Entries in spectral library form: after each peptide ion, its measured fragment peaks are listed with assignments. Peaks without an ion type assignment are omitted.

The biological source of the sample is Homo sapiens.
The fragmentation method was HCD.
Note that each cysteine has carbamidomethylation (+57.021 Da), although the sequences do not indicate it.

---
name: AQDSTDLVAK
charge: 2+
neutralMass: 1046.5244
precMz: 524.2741
mz: [129.103, 130.087, 147.114, 172.109, 183.078, 199.073, 200.105, 200.141, 201.125, 217.083, 218.151, 244.094, 298.106, 315.134, 317.221, 417.199, 419.144, 430.305, 479.749, 515.761, 545.335, 646.384, 733.414, 830.431, 831.415, 848.443, 959.478]
intensity: [13, 5, 11, 5, 47, 2, 51, 2, 2, 2, 23, 6, 7, 8, 14, 2, 9, 14, 17, 4, 11, 11, 30, 4, 2, 100, 22]
ion: ["y1-H2O", "y1-NH3", "y1", "a2", "b2-NH3", "int. TD-H2O", "b2", "y2-H2O", "y2-NH3", "int. TD", "y2", "int. QD", "b3-NH3", "b3", "y3", "int. STDL", "int. DSTD", "y4", "y9-H2O²⁺", "precursor-NH3²⁺", "y5", "y6", "y7", "y8-H2O", "y8-NH3", "y8", "y9-NH3"]
Confidence in the match: 0.99

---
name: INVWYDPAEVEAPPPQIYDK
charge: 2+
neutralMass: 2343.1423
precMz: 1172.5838
mz: [101.071, 136.076, 159.092, 228.134, 262.139, 286.156, 298.140, 327.202, 400.196, 425.202, 465.175, 485.286, 513.283, 538.288, 564.246, 597.286, 648.334, 676.345, 763.391, 791.368, 860.453, 939.479, 957.505, 1028.547, 1088.503, 1157.572, 1256.649, 1387.645, 1553.786, 1668.831, 1831.856]
intensity: [2, 2, 8, 32, 3, 8, 2, 37, 6, 4, 9, 4, 13, 2, 7, 9, 2, 10, 10, 12, 15, 3, 100, 14, 7, 12, 12, 7, 31, 17, 4]
ion: ["Q immonium", "Y immonium", "W immonium", "b2", "y2", "int. VW", "int. PAE", "b3", "int. NVW", "y3", "int. WYD", "a4", "b4", "y4", "int. VWYD", "int. PAEVEA", "y5-H2O", "b5", "y6", "b6", "y7", "y8-H2O", "y8", "y9", "b9", "y10", "y11", "b12", "y14", "y15", "y16"]
Confidence in the match: 0.99

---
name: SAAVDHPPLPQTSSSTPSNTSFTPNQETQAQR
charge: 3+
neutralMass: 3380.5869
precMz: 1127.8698
mz: [110.071, 120.081, 131.082, 159.077, 167.082, 175.119, 185.093, 199.107, 212.103, 216.098, 226.119, 230.114, 281.125, 299.135, 303.179, 308.198, 309.156, 327.167, 374.214, 400.183, 445.256, 469.201, 487.216, 502.273, 527.752, 533.308, 536.262, 553.271, 581.269, 586.784, 603.320, 678.318, 732.363, 843.400, 888.458, 894.412, 894.921, 974.463, 1054.492, 1071.516, 1113.560, 1172.564, 1214.611, 1319.634, 1388.650, 1576.755]
intensity: [3, 3, 4, 12, 3, 16, 8, 3, 9, 6, 14, 11, 8, 19, 13, 9, 9, 10, 17, 12, 4, 6, 3, 10, 3, 3, 24, 9, 21, 9, 29, 3, 16, 3, 46, 3, 4, 9, 7, 100, 10, 30, 3, 13, 4, 7]
ion: ["H immonium", "F immonium", "a2", "b2", "int. PS-H2O", "y1", "int. PS", "int. TP", "b3-H2O", "int. NT", "int. PQ", "b3", "int. PSN-H2O", "int. PSN", "y2", "int. PPL", "int. PQT-H2O", "int. PQT", "y3", "int. TPSN", "int. HPPL", "int. PNQE", "int. QETQ", "y4", "y9-NH3²⁺", "int. PPLPQ", "y9²⁺", "a6", "b6", "y10²⁺", "y5", "b7", "y6", "y7-NH3", "b9", "y16-H2O²⁺", "y16-NH3²⁺", "y8", "y9-NH3", "y9", "b11", "y10", "b12", "y11", "y12-H2O", "b16"]
Confidence in the match: 0.99

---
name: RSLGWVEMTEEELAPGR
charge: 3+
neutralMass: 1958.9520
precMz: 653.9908
mz: [159.091, 175.119, 203.102, 213.086, 215.084, 229.119, 231.097, 233.095, 241.081, 259.091, 300.666, 312.166, 329.193, 339.202, 360.140, 383.204, 400.229, 414.244, 480.238, 513.314, 521.759, 530.765, 586.281, 600.324, 624.344, 642.357, 650.805, 659.808, 671.399, 699.392, 753.390, 771.398, 800.438, 828.435, 900.441, 931.476, 959.474, 1001.489, 1032.532, 1042.515, 1060.521, 1132.522, 1189.565, 1318.614]
intensity: [9, 13, 4, 5, 6, 5, 11, 5, 11, 13, 6, 15, 100, 8, 7, 4, 83, 7, 4, 61, 7, 5, 7, 36, 4, 41, 4, 6, 12, 47, 7, 50, 8, 75, 27, 7, 32, 22, 4, 10, 12, 8, 16, 8]
ion: ["W immonium", "y1", "int. TE-CO", "int. TE-H2O", "int. MT-H2O", "int. VE", "int. TE", "int. MT", "int. EE-H2O", "int. EE", "b5²⁺", "y3-NH3", "y3", "int. LAPG", "int. TEE", "y4-NH3", "y4", "b4", "b8²⁺", "y5", "b9-H2O²⁺", "b9²⁺", "b10-H2O²⁺", "b5", "y6-H2O", "y6", "b11-H2O²⁺", "b11²⁺", "a6", "b6", "y7-H2O", "y7", "a7", "b7", "y8", "a8", "b8", "y9", "a9", "b9-H2O", "b9", "y10", "b10", "b11"]
Confidence in the match: 0.99